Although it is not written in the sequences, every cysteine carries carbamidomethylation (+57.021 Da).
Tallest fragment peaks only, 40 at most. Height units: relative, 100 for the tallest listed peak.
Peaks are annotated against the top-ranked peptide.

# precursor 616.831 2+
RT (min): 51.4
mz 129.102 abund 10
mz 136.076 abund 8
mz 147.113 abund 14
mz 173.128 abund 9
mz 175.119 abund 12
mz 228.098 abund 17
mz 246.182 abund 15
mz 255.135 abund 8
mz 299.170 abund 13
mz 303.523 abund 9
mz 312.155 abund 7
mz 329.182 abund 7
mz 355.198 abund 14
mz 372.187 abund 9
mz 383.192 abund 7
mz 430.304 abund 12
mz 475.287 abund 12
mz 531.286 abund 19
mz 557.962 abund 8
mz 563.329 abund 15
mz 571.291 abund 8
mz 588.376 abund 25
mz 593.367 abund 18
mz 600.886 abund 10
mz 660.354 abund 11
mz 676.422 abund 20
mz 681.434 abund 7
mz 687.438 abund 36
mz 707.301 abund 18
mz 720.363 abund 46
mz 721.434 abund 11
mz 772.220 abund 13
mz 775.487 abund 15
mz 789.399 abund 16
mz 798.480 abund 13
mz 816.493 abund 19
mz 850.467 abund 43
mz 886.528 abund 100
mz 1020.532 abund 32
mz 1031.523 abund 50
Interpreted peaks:
ion	m/z
y1 +K	147.113
y2 +V	246.182
y4 +AI	430.304
y5 +Y	593.367
y6 +Q	721.434
y7 +E	850.467
b4	383.192
y1-H2O	129.102
a4	355.198
imm(Y)	136.076
ID: [Gln->pyro-Glu]-QTGLEQYAIVK (confident)
Intensity explained: 21% | Bond coverage: 6 of 10 | Organism: Chlamydomonas reinhardtii | Precursor neutral mass: 1231.647 Da | Order not fixed by the main ion series: Q1-L4, A8-I9

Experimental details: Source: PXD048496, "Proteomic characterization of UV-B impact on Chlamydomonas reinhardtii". Source organism: Chlamydomonas reinhardtii. Sample details: material: cells, membrane-enriched pellet; treatment: control (UV-B blocked); time: 16 h; medium: High Salt Medium. The sample was digested using trypsin. Spectra were acquired on Q Exactive HF.